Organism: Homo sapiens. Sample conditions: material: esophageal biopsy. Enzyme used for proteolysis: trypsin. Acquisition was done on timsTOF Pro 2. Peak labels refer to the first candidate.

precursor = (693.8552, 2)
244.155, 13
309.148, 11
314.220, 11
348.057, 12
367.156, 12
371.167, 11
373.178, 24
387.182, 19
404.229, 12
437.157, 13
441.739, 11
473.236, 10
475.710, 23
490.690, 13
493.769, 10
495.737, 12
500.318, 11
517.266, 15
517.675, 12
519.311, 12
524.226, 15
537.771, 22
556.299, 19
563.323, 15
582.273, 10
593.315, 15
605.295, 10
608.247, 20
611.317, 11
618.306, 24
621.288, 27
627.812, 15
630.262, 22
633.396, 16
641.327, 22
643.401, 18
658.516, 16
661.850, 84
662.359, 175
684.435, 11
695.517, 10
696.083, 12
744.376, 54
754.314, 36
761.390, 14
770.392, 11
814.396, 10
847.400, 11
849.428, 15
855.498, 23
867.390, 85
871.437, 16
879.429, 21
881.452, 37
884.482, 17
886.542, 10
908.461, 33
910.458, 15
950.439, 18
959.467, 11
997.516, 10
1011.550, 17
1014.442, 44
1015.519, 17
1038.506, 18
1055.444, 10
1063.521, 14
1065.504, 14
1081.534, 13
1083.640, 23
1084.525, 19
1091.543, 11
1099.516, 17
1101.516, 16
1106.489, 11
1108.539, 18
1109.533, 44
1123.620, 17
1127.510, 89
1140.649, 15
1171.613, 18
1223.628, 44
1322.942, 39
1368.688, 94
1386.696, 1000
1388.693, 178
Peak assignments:
b3: 373.178
y5: 633.396
precursor-CH4SO(2+): 661.850
b6: 754.314
b7: 867.390
y8-NH3: 997.516
b8: 1014.442
a9: 1099.516
b9: 1127.510
precursor: 1386.696
First choice: RTDEHDLM[+15.9949]LLK
Reliability: 90%
Modified residues: oxidation on M8; Precursor error: -1.0 ppm; Explained intensity: 45%; Bond coverage: 5 of 10; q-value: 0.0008; Precursor neutral mass: 1385.696 Da; Order taken from the database: R1-D3, E4-D6, L10-K11